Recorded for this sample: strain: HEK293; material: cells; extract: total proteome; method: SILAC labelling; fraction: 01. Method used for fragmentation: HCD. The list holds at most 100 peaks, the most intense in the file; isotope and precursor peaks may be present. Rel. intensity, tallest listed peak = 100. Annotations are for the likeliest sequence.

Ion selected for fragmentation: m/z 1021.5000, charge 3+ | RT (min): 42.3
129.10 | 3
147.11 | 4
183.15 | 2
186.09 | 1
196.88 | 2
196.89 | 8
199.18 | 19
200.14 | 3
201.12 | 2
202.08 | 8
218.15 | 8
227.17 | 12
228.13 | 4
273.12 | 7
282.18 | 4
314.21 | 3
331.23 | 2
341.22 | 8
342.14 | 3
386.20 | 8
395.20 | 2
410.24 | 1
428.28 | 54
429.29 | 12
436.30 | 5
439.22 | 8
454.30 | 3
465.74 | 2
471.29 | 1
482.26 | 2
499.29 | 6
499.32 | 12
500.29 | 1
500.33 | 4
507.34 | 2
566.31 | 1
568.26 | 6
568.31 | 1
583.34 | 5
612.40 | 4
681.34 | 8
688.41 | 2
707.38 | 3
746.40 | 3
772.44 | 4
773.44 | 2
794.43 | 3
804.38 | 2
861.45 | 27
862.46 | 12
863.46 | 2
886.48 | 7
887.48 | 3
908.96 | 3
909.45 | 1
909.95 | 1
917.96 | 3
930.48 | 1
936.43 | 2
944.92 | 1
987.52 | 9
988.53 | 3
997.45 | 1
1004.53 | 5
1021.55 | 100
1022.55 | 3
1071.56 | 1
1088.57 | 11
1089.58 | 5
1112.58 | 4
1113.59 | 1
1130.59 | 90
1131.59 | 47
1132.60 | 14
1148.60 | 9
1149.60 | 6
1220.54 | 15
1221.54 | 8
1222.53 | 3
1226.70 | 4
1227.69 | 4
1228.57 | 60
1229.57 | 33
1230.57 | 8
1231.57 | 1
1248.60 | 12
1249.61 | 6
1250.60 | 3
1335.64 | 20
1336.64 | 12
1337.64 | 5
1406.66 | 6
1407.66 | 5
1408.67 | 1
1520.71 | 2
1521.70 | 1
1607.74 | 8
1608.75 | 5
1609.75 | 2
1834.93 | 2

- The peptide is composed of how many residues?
  The peptide has 27 residues.

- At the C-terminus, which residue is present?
  Residue: lysine (K).

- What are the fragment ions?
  {"428.28": "y4", "1335.64": "y12", "1248.60": "y11", "499.32": "y5", "429.29": "y4 isotope", "1336.64": "y12 isotope", "1088.57": "y10", "987.52": "y9", "218.15": "y2", "386.20": "internal ISNA", "1607.74": "y15", "273.12": "internal SNA", "886.48": "y8", "1249.61": "y11 isotope", "1406.66": "y13", "1608.75": "y15 isotope", "1337.64": "y12 2nd isotope", "1089.58": "y10 isotope", "1407.66": "y13 isotope", "500.33": "y5 isotope", "772.44": "y7", "612.40": "y6", "282.18": "internal LAP", "147.11": "y1", "1250.60": "y11 2nd isotope", "314.21": "y3-NH3", "887.48": "y8 isotope", "200.14": "y2-H2O", "988.53": "y9 isotope", "908.96": "y17-NH3++", "129.10": "y1-H2O", "1609.75": "y15 2nd isotope", "804.38": "y15++", "331.23": "y3", "1520.71": "y14", "395.20": "internal HEK", "201.12": "y2-NH3", "773.44": "y7 isotope", "909.45": "y17-NH3++ isotope", "909.95": "y17-NH3++ 2nd isotope", "1408.67": "y13 2nd isotope", "1521.70": "y14 isotope"}

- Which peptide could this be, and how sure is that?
  NHEKYDNSLKIISNASC[Carbamidomethyl]TTNC[Carbamidomethyl]LAPLAK
Est. probability: 0.99

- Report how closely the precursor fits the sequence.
  Computed m/z 1021.5060, giving -5.9 ppm error.